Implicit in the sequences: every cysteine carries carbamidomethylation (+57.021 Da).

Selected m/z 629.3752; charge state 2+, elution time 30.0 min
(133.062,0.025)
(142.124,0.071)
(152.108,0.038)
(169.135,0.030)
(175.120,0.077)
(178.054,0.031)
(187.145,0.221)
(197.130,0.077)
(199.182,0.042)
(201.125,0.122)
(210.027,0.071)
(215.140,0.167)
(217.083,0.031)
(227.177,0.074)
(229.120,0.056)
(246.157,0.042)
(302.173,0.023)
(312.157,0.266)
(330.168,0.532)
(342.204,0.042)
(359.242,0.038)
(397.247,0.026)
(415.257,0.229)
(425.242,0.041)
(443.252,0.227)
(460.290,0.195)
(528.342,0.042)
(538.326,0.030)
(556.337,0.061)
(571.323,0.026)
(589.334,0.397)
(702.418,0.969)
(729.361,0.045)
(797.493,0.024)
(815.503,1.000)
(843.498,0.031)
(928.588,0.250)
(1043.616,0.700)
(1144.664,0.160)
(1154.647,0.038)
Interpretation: LTDIILETIAR
Probability: 0.99
Alternatives: none in contention
Mods: none
Molecular formula: C56H100N14O18
Calculated mass: 1256.7340 Da
Error: +1.5 ppm
Matched intensity: 94%
Identified fragments: 175.120 (y1+), 187.145 (a2+), 197.130 (b2-H2O+), 199.182 (int(II-CO)), 201.125 (int(DI-CO)), 215.140 (b2+), 217.083 (int(TD)), 227.177 (int(II)), 229.120 (int(DI)), 246.157 (y2+), 302.173 (a3+), 312.157 (b3-H2O+), 330.168 (b3+), 342.204 (int(DII)), 359.242 (y3+), 415.257 (a4+), 425.242 (b4-H2O+), 443.252 (b4+), 460.290 (y4+), 528.342 (a5+), 538.326 (b5-H2O+), 556.337 (b5+), 571.323 (y5-H2O+), 589.334 (y5+), 702.418 (y6+), 797.493 (y7-H2O+), 815.503 (y7+), 928.588 (y8+), 1043.616 (y9+), 1144.664 (y10+)

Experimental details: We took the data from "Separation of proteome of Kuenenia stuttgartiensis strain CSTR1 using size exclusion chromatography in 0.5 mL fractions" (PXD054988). The material is from Candidatus Kuenenia stuttgartensis. Experimental condition: run type: fraction series; strain: CSTR1; material: cell extract; extract: size exclusion fraction F3 (0.5 mL); fraction: F3. Proteolytic enzyme: trypsin. Setup: Orbitrap Fusion, HCD.